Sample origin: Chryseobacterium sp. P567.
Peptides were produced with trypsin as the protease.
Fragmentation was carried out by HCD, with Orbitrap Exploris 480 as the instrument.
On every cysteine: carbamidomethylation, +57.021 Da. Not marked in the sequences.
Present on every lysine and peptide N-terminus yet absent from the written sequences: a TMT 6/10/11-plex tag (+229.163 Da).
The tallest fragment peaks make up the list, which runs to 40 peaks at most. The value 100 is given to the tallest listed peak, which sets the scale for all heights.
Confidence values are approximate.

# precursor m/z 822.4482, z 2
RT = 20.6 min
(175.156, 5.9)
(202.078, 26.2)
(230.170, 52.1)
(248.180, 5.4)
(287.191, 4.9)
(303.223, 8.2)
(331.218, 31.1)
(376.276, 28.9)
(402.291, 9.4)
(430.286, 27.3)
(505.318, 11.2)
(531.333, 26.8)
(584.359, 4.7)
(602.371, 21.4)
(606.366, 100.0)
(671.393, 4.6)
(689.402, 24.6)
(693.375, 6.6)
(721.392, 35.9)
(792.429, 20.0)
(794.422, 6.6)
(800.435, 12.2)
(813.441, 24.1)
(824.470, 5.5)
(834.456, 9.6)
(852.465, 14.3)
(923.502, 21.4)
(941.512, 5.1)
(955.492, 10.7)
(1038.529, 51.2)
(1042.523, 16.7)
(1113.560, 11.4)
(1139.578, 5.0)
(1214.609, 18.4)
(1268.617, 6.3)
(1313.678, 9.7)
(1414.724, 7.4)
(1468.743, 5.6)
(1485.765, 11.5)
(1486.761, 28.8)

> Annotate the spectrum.
230.17 cleaved tag, 303.22 a1, 331.22 b1, 376.28 y1, 402.29 a2, 430.29 b2, 505.32 y2, 531.33 b3, 584.36 b4-H2O, 602.37 b4, 606.37 y3, 671.39 b5-H2O, 689.40 b5, 721.39 y4, 792.43 y5, 813.44 precursor-H2O²⁺, 824.47 a6, 834.46 b6-H2O, 852.47 b6, 923.50 b7, 955.49 y6, 1038.53 b8, 1042.52 y7, 1113.56 y8, 1139.58 b9, 1214.61 y9, 1268.62 b10, 1313.68 y10

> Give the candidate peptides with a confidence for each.
TVTASYAN[Deamidated]TEK
Est. probability: 0.99

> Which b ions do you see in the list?
b1, b2, b3, b4, b5, b6, b7, b8, b9 and b10.

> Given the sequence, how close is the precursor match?
The deviation from the calculated m/z of 822.4483 is -0.1 ppm.

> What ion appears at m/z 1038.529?
Identity of m/z 1038.529: b8 - the first 8 residues (TVTASYAN), charge 1+.